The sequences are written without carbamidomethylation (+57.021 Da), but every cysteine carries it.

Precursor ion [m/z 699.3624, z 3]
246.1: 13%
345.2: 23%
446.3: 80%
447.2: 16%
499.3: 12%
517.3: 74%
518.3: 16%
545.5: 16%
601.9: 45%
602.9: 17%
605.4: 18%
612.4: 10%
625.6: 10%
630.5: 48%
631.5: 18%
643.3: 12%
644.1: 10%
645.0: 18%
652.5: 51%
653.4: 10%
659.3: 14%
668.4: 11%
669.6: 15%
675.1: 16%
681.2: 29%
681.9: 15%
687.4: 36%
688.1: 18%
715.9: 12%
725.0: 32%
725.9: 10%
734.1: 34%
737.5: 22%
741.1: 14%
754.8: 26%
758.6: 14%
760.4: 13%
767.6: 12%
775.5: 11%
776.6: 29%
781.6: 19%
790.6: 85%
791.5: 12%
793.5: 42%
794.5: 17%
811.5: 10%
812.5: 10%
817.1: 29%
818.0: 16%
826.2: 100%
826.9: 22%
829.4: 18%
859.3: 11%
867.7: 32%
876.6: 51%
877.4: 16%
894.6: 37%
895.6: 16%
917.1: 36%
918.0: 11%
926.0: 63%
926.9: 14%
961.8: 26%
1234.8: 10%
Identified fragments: y3 345.2 | y4 446.3 | y5 517.3 | y6 630.5 | y7 793.5 | y8 894.6 | b6 659.3 | b8 829.4 | b10^2 545.5 | b11^2 601.9 | b12^2 652.5 | b13^2 734.1 | b14^2 790.6 | b15^2 826.2 | b16^2 876.6 | b17^2 926.0 | b18^2 961.8 | y5-18 499.3 | y11-18^2 625.6 | b8-18 811.5 | b13-18^2 725.0 | b14-18^2 781.6 | b15-18^2 817.1 | b16-18^2 867.7 | b17-18^2 917.1 | y2 or a3 246.1 | y4 M+1 447.2 | y5 M+1 518.3 | y6 M+1 631.5 | y7 M+1 794.5 | y8 M+1 895.6
Rank 1: GTDKQEAVEMLTYLATVAR - 99%
Mods: none
Molecular formula: C90H150N24O31S
Calculated mass: 2095.0620 Da
Error: +1.6 ppm
Explained intensity: 68%
Bond coverage: 11 of 18
Protein: Eukaryotic translation initiation factor 3 subunit C (CHLRE_04g217550v5, A0A2K3DTD5)
Neutral mass: 2095.065 Da
Order not fixed by the main ion series: G1-E6, A7-V8, E9-M10

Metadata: Organism: Chlamydomonas reinhardtii. Sample conditions: run type: fraction series; strain: UTEX 2337 (cell wall-less); material: whole cells; extract: nuclear extract (CelLytic PN kit); method: size exclusion fractionation (BioSep-SEC-s4000), Orbitrap Fusion; fraction: 27. Digestion: trypsin. Low-resolution MS/MS; allow 0.5 m/z on fragment masses.